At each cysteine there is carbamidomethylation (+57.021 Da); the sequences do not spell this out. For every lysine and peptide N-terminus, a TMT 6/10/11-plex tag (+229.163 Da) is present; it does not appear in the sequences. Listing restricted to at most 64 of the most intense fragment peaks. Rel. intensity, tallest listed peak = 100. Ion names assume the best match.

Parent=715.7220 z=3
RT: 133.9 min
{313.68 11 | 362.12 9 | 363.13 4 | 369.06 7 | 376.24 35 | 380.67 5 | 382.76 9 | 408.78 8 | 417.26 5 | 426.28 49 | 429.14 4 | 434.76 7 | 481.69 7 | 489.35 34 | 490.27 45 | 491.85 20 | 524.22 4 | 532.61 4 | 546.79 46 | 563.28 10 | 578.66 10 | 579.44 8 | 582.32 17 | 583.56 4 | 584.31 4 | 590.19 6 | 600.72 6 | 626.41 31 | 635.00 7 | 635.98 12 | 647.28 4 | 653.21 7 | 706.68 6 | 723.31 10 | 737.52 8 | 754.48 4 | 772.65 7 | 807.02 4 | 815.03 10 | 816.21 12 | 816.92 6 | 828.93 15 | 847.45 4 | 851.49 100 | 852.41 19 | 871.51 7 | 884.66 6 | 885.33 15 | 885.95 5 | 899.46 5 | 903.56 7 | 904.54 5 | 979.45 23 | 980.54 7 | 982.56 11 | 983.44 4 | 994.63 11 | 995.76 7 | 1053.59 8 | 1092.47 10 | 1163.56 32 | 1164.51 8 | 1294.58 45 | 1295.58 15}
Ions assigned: 376.24 [y1], 489.35 [y2], 626.41 [y3], 313.68 [y3^2+], 754.48 [y4], 851.49 [y5], 982.56 [y6], 491.85 [y6^2+], 1053.59 [y7], 563.28 [b2], 723.31 [b3], 362.12 [b3^2+], 979.45 [b5], 490.27 [b5^2+], 1092.47 [b6], 546.79 [b6^2+], 1163.56 [b7], 582.32 [b7^2+], 1294.58 [b8], 828.93 [b11^2+], 426.28 [y5^2+ or b4^2+], 885.33 [b12^2+ or y12^2+], 852.41 [y5 M+1], 980.54 [b5 M+1], 983.44 [y6 M+1], 1164.51 [b7 M+1], 1295.58 [b8 M+1]
Rank 1: FWCQQLAMPQHIK (99%)
Modifications: only the fixed ones
Matched intensity: 73%
Bond coverage: 10 of 12
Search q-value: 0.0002
Measured neutral mass: 2144.144 Da

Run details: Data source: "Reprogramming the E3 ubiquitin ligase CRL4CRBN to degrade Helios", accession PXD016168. The biological material was derived from Homo sapiens. Conditions of this sample: run type: fraction series; strain: Jurkat; material: cells; health: T-cell acute lymphoblastic leukemia cell line; time: 4 hours; tmt channels: vehicle (DMSO) x3, ALV1 1 µM, ALV2 1 µM; fraction: 4. Protease for the digest: trypsin. MS/MS on Orbitrap Fusion Lumos, fragmentation by CID. Low-resolution MS/MS; allow 0.5 m/z on fragment masses.